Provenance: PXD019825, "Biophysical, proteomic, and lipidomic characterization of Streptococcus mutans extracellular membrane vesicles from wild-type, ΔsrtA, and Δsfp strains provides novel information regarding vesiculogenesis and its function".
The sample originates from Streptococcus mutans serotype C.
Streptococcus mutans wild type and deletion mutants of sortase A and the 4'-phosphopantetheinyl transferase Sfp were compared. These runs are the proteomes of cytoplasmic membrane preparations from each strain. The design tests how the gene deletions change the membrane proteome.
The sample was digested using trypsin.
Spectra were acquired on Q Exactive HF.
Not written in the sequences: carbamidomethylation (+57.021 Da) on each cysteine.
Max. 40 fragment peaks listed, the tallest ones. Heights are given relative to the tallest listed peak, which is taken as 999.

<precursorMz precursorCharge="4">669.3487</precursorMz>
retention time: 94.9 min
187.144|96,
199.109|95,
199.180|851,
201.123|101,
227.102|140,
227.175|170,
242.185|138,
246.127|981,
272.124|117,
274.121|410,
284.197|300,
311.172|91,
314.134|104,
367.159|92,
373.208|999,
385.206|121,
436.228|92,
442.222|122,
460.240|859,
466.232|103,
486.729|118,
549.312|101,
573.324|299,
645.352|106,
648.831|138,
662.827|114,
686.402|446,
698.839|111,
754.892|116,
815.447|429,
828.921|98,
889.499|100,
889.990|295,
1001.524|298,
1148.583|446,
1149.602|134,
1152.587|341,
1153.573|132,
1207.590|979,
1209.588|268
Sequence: QSLINNGGGHLNHALFWELLSPEK
Assignment confidence: very likely
Chemical formula: C121H184N34O35
Monoisotopic mass: 2673.3663 Da
Matched intensity: 54%
Protein: Superoxide dismutase [Mn/Fe] (sodA, P09738)
Protein's organism: Streptococcus mutans
Neutral mass: 2673.366 Da
Annotated peaks:
199.109: PE-CO internal
199.180: LI-CO internal
201.123: SL internal
227.102: PE internal
227.175: LI internal
311.172: b3-H2O
314.134: SPE internal
373.208: y3
436.228: LNHA internal
442.222: y4-H2O
460.240: y4
573.324: y5
662.827: b13-H2O++
686.402: y6
698.839: b14-NH3++
754.892: b15-H2O++
815.447: y7
828.921: b16-NH3++
1001.524: y8
1148.583: y9